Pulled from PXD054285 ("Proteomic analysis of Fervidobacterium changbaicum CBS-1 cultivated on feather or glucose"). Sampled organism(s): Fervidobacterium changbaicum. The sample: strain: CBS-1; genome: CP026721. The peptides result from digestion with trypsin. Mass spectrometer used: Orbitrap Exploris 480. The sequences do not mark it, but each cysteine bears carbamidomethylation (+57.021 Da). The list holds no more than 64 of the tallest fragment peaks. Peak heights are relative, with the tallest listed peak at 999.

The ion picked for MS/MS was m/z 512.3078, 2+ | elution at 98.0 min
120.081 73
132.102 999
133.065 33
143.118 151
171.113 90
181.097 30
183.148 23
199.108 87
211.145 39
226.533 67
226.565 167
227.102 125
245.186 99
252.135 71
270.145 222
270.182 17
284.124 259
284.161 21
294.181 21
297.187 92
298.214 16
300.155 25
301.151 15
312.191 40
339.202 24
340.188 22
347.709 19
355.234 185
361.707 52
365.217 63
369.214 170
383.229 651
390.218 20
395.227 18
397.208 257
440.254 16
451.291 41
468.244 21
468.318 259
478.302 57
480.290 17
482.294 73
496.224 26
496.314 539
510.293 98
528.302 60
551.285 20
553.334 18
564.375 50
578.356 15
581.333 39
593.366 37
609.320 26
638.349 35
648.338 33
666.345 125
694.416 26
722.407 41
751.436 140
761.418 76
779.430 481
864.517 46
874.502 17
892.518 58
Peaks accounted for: 132.102 is y1 +L, 245.186 is y2 +L, 528.302 is y5 +PEG, 211.145 is b2 +IP, 312.191 is b3 +T, 383.229 is b4 +A, 496.314 is b5 +L, 593.366 is b6 +P, 722.407 is b7 +E, 779.430 is b8 +G, 892.518 is b9 +L, 510.293 is y5-18, 694.416 is y7-18, 294.181 is b3-18, 365.217 is b4-18, 478.302 is b5-18, 761.418 is b8-18, 874.502 is b9-18, 183.148 is a2, 355.234 is a4, 468.318 is a5, 751.436 is a8, 864.517 is a9, 143.118 is internal GL-28, 171.113 is internal GL, 181.097 is internal PT-18, 199.108 is internal PT, 227.102 is internal PE, 252.135 is internal PTA-18, 270.145 is internal PTA, 284.124 is internal PEG, 300.155 is internal EGL, 340.188 is internal LPE, 397.208 is internal LPEG, 609.320 is internal PTALPE
Ranked matches:
1. IPTALPEGLL [98%]
Modifications: none
Molecular formula: C48H82N10O14
Calculated mass: 1022.6012 Da
Precursor mass error: -0.1 ppm
Species: Fervidobacterium changbaicum
Neutral mass: 1022.601 Da
Termini: one end was not made by the enzyme
Residues the ladder does not order: I1-P2